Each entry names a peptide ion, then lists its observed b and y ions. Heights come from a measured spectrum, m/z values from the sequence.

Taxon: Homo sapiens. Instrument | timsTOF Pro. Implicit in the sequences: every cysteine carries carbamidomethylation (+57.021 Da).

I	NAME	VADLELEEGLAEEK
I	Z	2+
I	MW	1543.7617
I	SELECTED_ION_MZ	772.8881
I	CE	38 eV
276.155 10000 y2
399.224 8584 b4
904.426 6597 y8
405.198 4893 y3
1017.510 4043 y9
528.266 3689 b5
646.341 2695 y6
1146.552 1986 y10
775.383 1915 y7
//

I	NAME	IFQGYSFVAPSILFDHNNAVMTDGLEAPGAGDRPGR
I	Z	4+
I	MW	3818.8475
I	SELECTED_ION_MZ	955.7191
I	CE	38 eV
261.160 10000 b2
389.218 9282 b3
243.151 8848 y4++
626.823 8345 y13++
1404.180 7842 y27++
609.303 6260 b5
446.240 5181 b4
1125.519 5107 y22++
1013.509 3884 b9
477.249 3813 y10++
800.381 3669 y16++
942.472 3669 b8
696.335 3525 b6
//

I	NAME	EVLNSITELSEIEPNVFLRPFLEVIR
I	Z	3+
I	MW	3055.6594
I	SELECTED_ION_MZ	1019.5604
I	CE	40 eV
1086.115 10000 y18++
864.993 5371 y14++
1358.239 4531 y23++
921.535 4336 y15++
800.472 4285 y13++
1201.160 4285 y20++
1257.702 4285 y21++
1029.573 4041 y17++
1215.610 3892 b11
656.361 3794 b6
873.519 3794 y7
886.452 3743 b8
543.277 3499 b5
1150.636 3152 y19++
1457.737 2808 b13
999.536 2365 b9
456.245 2069 b4
645.390 1576 y10++
757.409 1084 b7
1554.790 443 b14
//

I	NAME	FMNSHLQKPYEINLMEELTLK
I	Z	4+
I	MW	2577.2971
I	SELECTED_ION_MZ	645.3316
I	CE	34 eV
260.197 10000 y2
361.245 7559 y3
688.327 7402 b11++
858.432 7324 b14++
603.371 6694 y5
474.329 6377 y4
617.250 6377 b5
730.334 5747 b6
801.890 5747 b13++
623.805 4883 b10++
986.488 4568 b8
858.393 4409 b7
732.414 4172 y6
1090.581 3857 y9
393.159 3308 b3
976.538 2598 y8
988.474 1812 b16++
1375.646 1654 b11
863.454 1575 y7
//